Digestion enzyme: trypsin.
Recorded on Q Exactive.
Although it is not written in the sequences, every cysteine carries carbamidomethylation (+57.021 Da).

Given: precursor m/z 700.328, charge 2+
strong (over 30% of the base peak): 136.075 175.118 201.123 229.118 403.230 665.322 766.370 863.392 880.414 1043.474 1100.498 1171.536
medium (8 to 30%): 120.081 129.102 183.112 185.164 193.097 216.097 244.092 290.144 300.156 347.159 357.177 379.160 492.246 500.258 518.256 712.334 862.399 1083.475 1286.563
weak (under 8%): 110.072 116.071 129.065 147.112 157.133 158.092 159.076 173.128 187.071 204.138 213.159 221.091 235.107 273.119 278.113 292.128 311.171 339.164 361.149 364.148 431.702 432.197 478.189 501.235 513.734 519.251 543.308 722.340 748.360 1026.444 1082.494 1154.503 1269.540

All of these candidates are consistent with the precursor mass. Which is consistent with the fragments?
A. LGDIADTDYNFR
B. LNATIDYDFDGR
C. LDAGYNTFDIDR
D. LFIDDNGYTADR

Select C (LDAGYNTFDIDR). In terms of matched b and y ions, the counts are 2 for A, 2 for B, 14 for C and 3 for D.

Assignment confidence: high
Peak annotations:
- y1+, 175.12
- y2+, 290.14
- y3+, 403.23
- y4+, 518.26
- y5+, 665.32
- y6+, 766.37
- y7+, 880.41
- y8+, 1043.47
- y9+, 1100.50
- y10+, 1171.54
- y11+, 1286.56
- b2+, 229.12
- b3+, 300.16
- b4+, 357.18
- y1-NH3+, 158.09
- y2-NH3+, 273.12
- y6-H2O+, 748.36
- y7-H2O+, 862.40
- y7-NH3+, 863.39
- y7-H2O++, 431.70
- y7-NH3++, 432.20
- y8-NH3+, 1026.44
- y8-NH3++, 513.73
- y9-H2O+, 1082.49
- y9-NH3+, 1083.48
- y10-NH3+, 1154.50
- y11-NH3+, 1269.54
- b4-H2O+, 339.16
- a2+, 201.12
- int. AG, 129.07
- int. DA-CO, 159.08
- int. DA, 187.07
- int. GY-CO, 193.10
- int. NT, 216.10
- int. GY, 221.09
- int. DAG, 244.09
- int. YN, 278.11
- int. AGY, 292.13
- int. YNT-H2O, 361.15
- int. TFD, 364.15
- int. YNT, 379.16
- int. NTFD, 478.19
- Imm-F, 120.08
- Imm-Y, 136.08